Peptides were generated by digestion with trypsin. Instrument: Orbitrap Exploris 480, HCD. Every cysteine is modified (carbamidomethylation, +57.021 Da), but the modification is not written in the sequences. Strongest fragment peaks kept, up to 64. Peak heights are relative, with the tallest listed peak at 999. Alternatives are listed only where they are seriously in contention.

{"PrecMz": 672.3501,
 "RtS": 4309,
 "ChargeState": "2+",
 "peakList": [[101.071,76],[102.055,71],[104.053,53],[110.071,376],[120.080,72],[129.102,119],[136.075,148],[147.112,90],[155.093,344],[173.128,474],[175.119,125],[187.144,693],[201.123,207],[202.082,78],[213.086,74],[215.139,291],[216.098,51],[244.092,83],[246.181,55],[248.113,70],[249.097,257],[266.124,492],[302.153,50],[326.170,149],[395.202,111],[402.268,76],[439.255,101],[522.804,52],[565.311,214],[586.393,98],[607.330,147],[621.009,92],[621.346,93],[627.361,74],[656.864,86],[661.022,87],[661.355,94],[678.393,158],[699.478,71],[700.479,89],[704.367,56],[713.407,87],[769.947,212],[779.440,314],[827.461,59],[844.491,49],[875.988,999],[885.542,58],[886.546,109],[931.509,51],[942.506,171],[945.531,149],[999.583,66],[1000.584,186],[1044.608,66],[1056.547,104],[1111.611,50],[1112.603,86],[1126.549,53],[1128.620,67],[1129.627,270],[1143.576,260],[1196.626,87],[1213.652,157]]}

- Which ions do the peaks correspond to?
  y1+ +R (175.119), y3+ +GY (395.202), y5+ +GI (565.311), y6+ +L (678.393), y7+ +T (779.440), y8+ +Y (942.506), y9+ +N (1056.547), y10+ +S (1143.576), b2+ +SL (201.123), y10-NH3+ (1126.549), a2+ (173.128), immonium Y (136.075)

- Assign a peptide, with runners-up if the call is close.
  SLSNYTLGIGYR
P(correct): 99%
Looks chimeric with: TLENGEIALGVVK (2+, m/z 671.88): y1+ (147.112), b2+ (215.139), y2+ (246.181), y4+ (402.268), y6+ (586.393), y7+ (699.478), y9+ (885.542), y10+ (999.583), y11+ (1128.620)